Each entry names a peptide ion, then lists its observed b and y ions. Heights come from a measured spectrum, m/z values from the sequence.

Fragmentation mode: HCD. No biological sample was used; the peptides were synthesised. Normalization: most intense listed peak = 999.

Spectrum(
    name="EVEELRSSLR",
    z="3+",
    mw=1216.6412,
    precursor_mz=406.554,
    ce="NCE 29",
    peak_list=[(175.119,90,"y1"),(288.203,20,"y2"),(309.688,130,"y5++"),(366.230,430,"y6++"),(375.235,30,"y3"),(430.751,410,"y7++"),(462.267,110,"y4"),(495.272,999,"y8++"),(544.807,80,"y9++")]
)

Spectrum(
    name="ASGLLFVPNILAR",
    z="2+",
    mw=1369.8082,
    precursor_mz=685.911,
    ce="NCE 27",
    peak_list=[(159.076,20,"b2"),(175.119,20,"y1"),(216.098,100,"b3"),(246.156,20,"y2"),(329.182,280,"b4"),(342.214,10,"y6++"),(359.240,20,"y3"),(442.266,180,"b5"),(521.824,10,"y9++"),(586.367,20,"y5"),(589.334,130,"b6"),(683.420,999,"y6"),(688.403,90,"b7"),(782.488,420,"y7"),(929.557,799,"y8"),(1042.641,340,"y9")]
)

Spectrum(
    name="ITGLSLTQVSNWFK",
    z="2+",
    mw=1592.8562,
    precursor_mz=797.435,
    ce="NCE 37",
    peak_list=[(147.113,250,"y1"),(215.139,678,"b2"),(272.160,678,"b3"),(294.181,589,"y2"),(385.245,71,"b4"),(472.277,196,"b5"),(480.261,500,"y3"),(594.303,392,"y4"),(681.336,999,"y5"),(780.404,518,"y6"),(908.462,250,"y7"),(1009.510,660,"y8"),(1122.594,214,"y9"),(1209.626,428,"y10"),(1322.710,36,"y11"),(1379.732,125,"y12"),(1480.779,54,"y13")]
)